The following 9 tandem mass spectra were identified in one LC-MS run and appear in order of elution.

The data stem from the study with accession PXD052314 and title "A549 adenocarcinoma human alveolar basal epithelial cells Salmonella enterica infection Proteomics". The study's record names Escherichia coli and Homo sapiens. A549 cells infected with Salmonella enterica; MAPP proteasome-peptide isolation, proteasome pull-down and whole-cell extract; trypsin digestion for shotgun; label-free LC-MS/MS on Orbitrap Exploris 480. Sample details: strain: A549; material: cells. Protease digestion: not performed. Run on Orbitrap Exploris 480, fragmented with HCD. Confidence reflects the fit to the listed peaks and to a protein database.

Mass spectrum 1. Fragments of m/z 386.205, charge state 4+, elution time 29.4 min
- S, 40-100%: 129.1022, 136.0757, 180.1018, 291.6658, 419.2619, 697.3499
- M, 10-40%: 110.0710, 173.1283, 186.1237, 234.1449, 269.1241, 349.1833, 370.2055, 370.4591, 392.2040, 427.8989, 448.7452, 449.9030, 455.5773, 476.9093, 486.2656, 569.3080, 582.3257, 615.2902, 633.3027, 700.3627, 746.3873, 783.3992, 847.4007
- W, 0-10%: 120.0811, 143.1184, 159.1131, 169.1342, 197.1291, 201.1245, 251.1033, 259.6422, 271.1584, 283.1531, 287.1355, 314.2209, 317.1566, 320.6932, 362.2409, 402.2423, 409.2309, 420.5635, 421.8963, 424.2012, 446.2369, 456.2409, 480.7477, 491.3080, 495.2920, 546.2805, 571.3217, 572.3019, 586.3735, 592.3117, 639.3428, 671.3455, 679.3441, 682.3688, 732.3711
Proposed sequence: LM(ox)ERLSVDYGKKS
Match confidence: high
Lower-ranked matches: none found
Modified residues: oxidation on M2 | Bond coverage: 8 of 12 | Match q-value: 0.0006 | Precursor neutral mass: 1540.791 Da | Residues the ladder does not order: E3-S6, K12-S13
Matched peaks: 136.0757 [imm Y]; 197.1291 [b_2-CH4SO]; 234.1449 [y_2]; 283.1531 [y_5-NH3²⁺]; 291.6658 [y_5²⁺]; 314.2209 [internal-GKK]; 349.1833 [y_6²⁺]; 362.2409 [y_3]; 370.2055 [prec-CH4SO⁴⁺]; 370.4591 [prec-CH4SO⁴⁺+i]; 419.2619 [y_4]; 427.8989 [y_11³⁺]; 476.9093 [y_12³⁺]; 480.7477 [b_8²⁺]; 486.2656 [internal-ERLS]; 582.3257 [y_5]; 679.3441 [y_6-H2O]; 697.3499 [y_6]; 746.3873 [b_6]

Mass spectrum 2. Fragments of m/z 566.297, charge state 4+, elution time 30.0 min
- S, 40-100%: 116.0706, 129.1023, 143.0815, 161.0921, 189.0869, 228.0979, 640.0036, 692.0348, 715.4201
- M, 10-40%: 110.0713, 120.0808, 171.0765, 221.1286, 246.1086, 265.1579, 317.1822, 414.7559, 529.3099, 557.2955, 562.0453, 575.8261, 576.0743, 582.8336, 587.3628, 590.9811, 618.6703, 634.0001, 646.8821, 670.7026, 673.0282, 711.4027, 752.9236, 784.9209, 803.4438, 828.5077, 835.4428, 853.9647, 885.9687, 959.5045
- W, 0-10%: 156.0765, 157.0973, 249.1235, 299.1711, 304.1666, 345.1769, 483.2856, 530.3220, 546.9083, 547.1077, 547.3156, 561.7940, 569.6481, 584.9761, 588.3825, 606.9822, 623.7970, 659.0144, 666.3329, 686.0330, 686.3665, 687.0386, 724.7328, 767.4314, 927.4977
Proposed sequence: STGVFTTM(ox)EKAGAHLQGGAKRV
Match confidence: very high
Lower-ranked matches: none found
Modified residues: oxidation on M8 | Bond coverage: 14 of 21 | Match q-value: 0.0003 | Source protein: Glyceraldehyde-3-phosphate dehydrogenase (GAPDH, P04406) | Precursor neutral mass: 2261.159 Da | Residues the ladder does not order: S1-T2, G12-A13, G17-V22
Matched peaks: 110.0713 [imm H]; 120.0808 [imm F]; 129.1023 [internal-GV-CO]; 157.0973 [internal-GV]; 161.0921 [a_2]; 171.0765 [b_2-H2O]; 189.0869 [b_2]; 221.1286 [internal-FT-CO]; 228.0979 [b_3-H2O]; 246.1086 [b_3]; 249.1235 [internal-FT]; 299.1711 [internal-LQG]; 304.1666 [internal-GVF]; 317.1822 [a_4]; 345.1769 [b_4]; 414.7559 [y_8²⁺]; 483.2856 [y_9²⁺]; 547.3156 [y_11²⁺]; 557.2955 [y_16³⁺]; 561.7940 [prec-H2O⁴⁺]; 562.0453 [prec-NH3⁴⁺]; 582.8336 [y_12²⁺]; 587.3628 [y_6]; 590.9811 [y_17³⁺]; 640.0036 [y_18³⁺]; 646.8821 [y_13²⁺]; 673.0282 [y_19³⁺]; 692.0348 [y_20³⁺]; 711.4027 [y_14²⁺]; 715.4201 [y_7]; 752.9236 [y_15-CH4SO²⁺]; 784.9209 [y_15²⁺]; 803.4438 [y_16-CH4SO²⁺]; 828.5077 [y_8]; 835.4428 [y_16²⁺]; 853.9647 [y_17-CH4SO²⁺]; 885.9687 [y_17²⁺]; 927.4977 [y_18-CH4SO²⁺]; 959.5045 [y_18²⁺]

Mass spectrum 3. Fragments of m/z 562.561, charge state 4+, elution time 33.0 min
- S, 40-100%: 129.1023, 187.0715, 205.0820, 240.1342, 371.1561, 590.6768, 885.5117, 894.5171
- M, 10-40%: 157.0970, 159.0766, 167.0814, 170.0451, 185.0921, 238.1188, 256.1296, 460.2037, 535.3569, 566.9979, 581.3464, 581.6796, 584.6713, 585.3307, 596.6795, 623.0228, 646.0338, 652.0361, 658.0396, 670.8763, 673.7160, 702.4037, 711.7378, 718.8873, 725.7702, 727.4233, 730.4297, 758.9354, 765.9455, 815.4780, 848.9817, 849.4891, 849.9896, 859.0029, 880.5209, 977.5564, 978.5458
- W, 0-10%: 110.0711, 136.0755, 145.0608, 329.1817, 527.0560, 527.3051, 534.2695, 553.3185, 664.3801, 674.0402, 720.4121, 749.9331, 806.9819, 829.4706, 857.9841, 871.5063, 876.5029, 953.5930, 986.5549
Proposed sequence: EKAGAHLQGGAKRVIISAPSADA
Match confidence: high
Lower-ranked matches: none found
Modified residues: none | Bond coverage: 8 of 22 | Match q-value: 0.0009 | Source protein: Glyceraldehyde-3-phosphate dehydrogenase (GAPDH, P04406) | Precursor neutral mass: 2246.215 Da | Residues the ladder does not order: E1-A3, G4-V14, P19-S20, D22-A23
Matched peaks: 110.0711 [imm H]; 159.0766 [internal-SA]; 185.0921 [b_4-NH3²⁺]; 187.0715 [y_2-H2O]; 205.0820 [y_2]; 238.1188 [internal-SAP-H2O]; 240.1342 [b_2-H2O]; 256.1296 [internal-SAP]; 329.1817 [b_3]; 371.1561 [internal-PSAD]; 460.2037 [y_5]; 596.6795 [b_18³⁺]; 658.0396 [b_20³⁺]; 702.4037 [b_14²⁺]; 749.9331 [b_15-H2O²⁺]; 758.9354 [b_15²⁺]; 815.4780 [b_16²⁺]; 849.9896 [b_17-H2O²⁺]; 859.0029 [b_17²⁺]; 885.5117 [b_18-H2O²⁺]; 894.5171 [b_18²⁺]; 977.5564 [b_20-H2O²⁺]; 986.5549 [b_20²⁺]

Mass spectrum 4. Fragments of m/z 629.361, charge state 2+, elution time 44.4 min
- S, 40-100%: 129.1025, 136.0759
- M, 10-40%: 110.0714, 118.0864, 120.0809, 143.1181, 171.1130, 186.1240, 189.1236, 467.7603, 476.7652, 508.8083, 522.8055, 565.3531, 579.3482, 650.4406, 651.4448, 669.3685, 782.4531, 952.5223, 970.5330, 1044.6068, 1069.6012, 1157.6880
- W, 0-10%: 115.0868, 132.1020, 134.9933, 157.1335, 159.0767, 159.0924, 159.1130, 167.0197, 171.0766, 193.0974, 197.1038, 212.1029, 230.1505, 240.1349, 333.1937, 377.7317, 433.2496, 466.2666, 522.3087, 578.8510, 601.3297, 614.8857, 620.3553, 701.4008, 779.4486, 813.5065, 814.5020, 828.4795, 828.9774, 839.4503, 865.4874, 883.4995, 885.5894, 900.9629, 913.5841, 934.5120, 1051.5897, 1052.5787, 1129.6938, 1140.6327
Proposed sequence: KAINQGGLTSVAV
Match confidence: very high
Lower-ranked matches: none found
Modified residues: none | Bond coverage: 6 of 12 | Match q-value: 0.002 | Source protein: Proteasome subunit alpha type-6 (PSMA6, P60900) | Precursor neutral mass: 1256.707 Da | Residues the ladder does not order: K1-G7
Matched peaks: 118.0864 [y_1]; 171.1130 [y_2-H2O]; 189.1236 [y_2]; 433.2496 [b_9-H2O²⁺]; 476.7652 [b_10-H2O²⁺]; 620.3553 [prec-H2O²⁺]; 669.3685 [b_7]; 782.4531 [b_8]; 865.4874 [b_9-H2O]; 883.4995 [b_9]; 952.5223 [b_10-H2O]; 970.5330 [b_10]; 1051.5897 [b_11-H2O]; 1052.5787 [b_11-NH3]; 1069.6012 [b_11]; 1140.6327 [b_12]

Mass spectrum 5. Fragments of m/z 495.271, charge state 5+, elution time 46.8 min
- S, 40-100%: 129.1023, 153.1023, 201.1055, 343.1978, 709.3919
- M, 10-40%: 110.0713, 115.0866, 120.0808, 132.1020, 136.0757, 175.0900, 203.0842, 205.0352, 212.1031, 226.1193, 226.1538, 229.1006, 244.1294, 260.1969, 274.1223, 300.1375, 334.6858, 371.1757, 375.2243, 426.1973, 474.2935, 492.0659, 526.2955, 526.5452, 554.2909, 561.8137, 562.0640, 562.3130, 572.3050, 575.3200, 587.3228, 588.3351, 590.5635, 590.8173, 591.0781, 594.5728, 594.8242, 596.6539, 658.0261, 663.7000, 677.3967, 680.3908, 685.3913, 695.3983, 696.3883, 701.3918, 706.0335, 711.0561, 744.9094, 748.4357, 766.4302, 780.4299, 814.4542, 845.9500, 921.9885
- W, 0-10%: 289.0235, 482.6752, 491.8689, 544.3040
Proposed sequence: PMAAPKVRFM(ox)TKIYHPNVDKL
Match confidence: very high
Lower-ranked matches: none found
Modified residues: oxidation on M10 | Bond coverage: 10 of 20 | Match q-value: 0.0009 | Precursor neutral mass: 2471.319 Da | Residues the ladder does not order: P1-M2, P5-V7, R8-H15
Matched peaks: 110.0713 [imm H]; 120.0808 [imm F]; 132.1020 [y_1]; 136.0757 [imm Y]; 201.1055 [a_2]; 229.1006 [b_2]; 260.1969 [y_2]; 274.1223 [internal-MAA]; 300.1375 [b_3]; 334.6858 [y_6-NH3²⁺]; 343.1978 [y_6²⁺]; 371.1757 [b_4]; 375.2243 [y_3]; 426.1973 [internal-PNVD]; 474.2935 [y_4]; 491.8689 [prec-NH3⁵⁺]; 492.0659 [prec-NH3⁵⁺+i]; 554.2909 [internal-PNVDK]; 588.3351 [y_5]; 596.6539 [b_15³⁺]; 685.3913 [y_6]; 695.3983 [b_7]; 701.3918 [y_17³⁺]

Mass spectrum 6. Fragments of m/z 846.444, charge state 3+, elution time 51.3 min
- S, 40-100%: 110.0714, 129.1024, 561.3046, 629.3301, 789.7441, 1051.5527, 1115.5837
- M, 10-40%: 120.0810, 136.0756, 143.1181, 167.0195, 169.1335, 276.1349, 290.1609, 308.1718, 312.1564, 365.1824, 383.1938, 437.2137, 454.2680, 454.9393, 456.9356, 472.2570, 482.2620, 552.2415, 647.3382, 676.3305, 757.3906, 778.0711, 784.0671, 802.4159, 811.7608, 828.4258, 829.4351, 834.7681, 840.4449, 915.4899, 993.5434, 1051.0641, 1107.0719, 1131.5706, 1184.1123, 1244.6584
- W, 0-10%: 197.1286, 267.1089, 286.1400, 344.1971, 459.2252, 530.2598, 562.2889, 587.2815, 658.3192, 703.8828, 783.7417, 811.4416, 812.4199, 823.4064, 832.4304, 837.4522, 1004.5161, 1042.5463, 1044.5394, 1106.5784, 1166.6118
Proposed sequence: GIHEDSQNRKKLSELLRYYTS
Match confidence: high
Lower-ranked matches: none found
Modified residues: none | Bond coverage: 9 of 20 | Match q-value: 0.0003 | Source protein: Heat shock protein HSP 90-alpha (HSP90AA1, P07900) | Precursor neutral mass: 2536.310 Da | Residues the ladder does not order: G1-I2, S6-K11, L16-S21
Matched peaks: 110.0714 [imm H]; 136.0756 [imm Y]; 143.1181 [a_2]; 290.1609 [b_3-H2O]; 308.1718 [b_3]; 437.2137 [b_4]; 552.2415 [b_5]; 647.3382 [b_11²⁺]; 703.8828 [b_12²⁺]; 789.7441 [y_19³⁺]; 802.4159 [y_6]; 840.4449 [prec-H2O³⁺]; 915.4899 [y_7]; 993.5434 [y_16²⁺]; 1042.5463 [y_17-NH3²⁺]; 1044.5394 [y_8]; 1051.0641 [y_17²⁺]; 1106.5784 [y_18-H2O²⁺]; 1107.0719 [y_18-NH3²⁺]; 1115.5837 [y_18²⁺]; 1131.5706 [y_9]; 1184.1123 [y_19²⁺]; 1244.6584 [y_10]

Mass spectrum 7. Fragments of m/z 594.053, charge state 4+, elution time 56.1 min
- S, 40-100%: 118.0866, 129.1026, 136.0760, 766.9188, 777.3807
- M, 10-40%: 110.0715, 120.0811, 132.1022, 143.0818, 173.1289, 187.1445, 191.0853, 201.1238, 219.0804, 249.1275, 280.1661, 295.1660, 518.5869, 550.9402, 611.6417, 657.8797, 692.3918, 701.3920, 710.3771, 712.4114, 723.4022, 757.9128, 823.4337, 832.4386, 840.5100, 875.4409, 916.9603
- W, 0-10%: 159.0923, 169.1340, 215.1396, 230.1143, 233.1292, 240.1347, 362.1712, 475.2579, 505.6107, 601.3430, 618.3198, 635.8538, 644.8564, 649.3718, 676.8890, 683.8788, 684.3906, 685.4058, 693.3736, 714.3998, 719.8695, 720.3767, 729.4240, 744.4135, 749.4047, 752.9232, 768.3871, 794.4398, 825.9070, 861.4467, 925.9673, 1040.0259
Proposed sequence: RVECQSHRLTVEDPVTVEYI
Match confidence: high
Lower-ranked matches: none found
Modified residues: none | Bond coverage: 7 of 19 | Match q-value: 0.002 | Source protein: Proteasome subunit alpha type-7 (PSMA7, O14818) | Precursor neutral mass: 2372.183 Da | Residues the ladder does not order: R1-E12, V17-E18
Matched peaks: 110.0715 [imm H]; 120.0811 [b_2-NH3²⁺]; 132.1022 [y_1]; 136.0760 [imm Y]; 295.1660 [y_2]; 518.5869 [b_13³⁺]; 550.9402 [b_14³⁺]; 719.8695 [b_12²⁺]; 720.3767 [b_12²⁺+i]; 777.3807 [b_13²⁺]; 825.9070 [b_14²⁺]; 875.4409 [b_15²⁺]; 916.9603 [b_16-H2O²⁺]; 925.9673 [b_16²⁺]; 1040.0259 [b_18²⁺]

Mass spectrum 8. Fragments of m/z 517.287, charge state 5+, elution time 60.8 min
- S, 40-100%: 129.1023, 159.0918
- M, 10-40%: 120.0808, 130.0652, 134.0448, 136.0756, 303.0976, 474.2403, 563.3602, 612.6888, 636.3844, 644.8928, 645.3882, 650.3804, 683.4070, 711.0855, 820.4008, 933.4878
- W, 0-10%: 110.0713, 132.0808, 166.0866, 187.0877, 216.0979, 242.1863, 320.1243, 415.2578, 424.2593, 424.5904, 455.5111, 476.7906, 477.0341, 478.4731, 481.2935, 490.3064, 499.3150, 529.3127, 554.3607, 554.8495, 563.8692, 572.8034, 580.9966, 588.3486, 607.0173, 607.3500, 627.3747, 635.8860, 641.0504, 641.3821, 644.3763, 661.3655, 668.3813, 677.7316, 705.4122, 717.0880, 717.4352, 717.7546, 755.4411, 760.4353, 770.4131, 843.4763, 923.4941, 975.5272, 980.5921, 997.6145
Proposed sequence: QSKRGILTLKYPIEHGIITNWD
Match confidence: high
Lower-ranked matches: none found
Modified residues: none | Bond coverage: 8 of 21 | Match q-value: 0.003 | Precursor neutral mass: 2581.399 Da | Residues the ladder does not order: Q1-S2, K3-L9, P12-I18
Matched peaks: 110.0713 [imm H]; 134.0448 [y_1]; 136.0756 [imm Y]; 159.0918 [imm W]; 216.0979 [b_2]; 320.1243 [y_2]; 490.3064 [b_9-H2O²⁺]; 499.3150 [b_9²⁺]; 554.8495 [b_10-NH3²⁺]; 563.3602 [b_10²⁺]; 635.8860 [b_11-H2O²⁺]; 636.3844 [b_11-H2O²⁺+i]; 644.8928 [b_11²⁺]; 683.4070 [b_18³⁺]; 717.0880 [b_19³⁺]; 980.5921 [b_9-NH3]; 997.6145 [b_9]

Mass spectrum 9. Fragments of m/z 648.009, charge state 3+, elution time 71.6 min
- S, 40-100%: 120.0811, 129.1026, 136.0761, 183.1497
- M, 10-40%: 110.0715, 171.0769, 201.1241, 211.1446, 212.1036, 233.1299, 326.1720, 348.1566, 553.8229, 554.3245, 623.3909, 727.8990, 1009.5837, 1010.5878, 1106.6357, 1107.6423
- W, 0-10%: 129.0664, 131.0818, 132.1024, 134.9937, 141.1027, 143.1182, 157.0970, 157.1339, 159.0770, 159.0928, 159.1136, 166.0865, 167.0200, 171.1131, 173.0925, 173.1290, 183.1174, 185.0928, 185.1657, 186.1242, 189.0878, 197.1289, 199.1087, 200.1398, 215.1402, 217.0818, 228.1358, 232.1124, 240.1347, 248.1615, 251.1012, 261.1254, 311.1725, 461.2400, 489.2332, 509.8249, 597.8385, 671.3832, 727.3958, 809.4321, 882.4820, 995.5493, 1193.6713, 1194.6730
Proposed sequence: PIDYPYSPPTFRFLTK
Match confidence: high
Lower-ranked matches: none found
Modified residues: none | Bond coverage: 7 of 15 | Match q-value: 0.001 | Source protein: Ubiquitin-conjugating enzyme E2 R2 (UBE2R2, Q712K3) | Precursor neutral mass: 1941.005 Da | Residues the ladder does not order: P1-I2, P5-Y6, P9-L14, T15-K16
Matched peaks: 120.0811 [imm F]; 129.1026 [y_1-H2O]; 136.0761 [imm Y]; 183.1497 [a_2]; 211.1446 [b_2]; 248.1615 [y_2]; 326.1720 [b_3]; 348.1566 [internal-PYS]; 461.2400 [a_4]; 489.2332 [b_4]; 553.8229 [y_9²⁺]; 727.3958 [y_12²⁺]; 1009.5837 [y_8]; 1106.6357 [y_9]; 1193.6713 [y_10]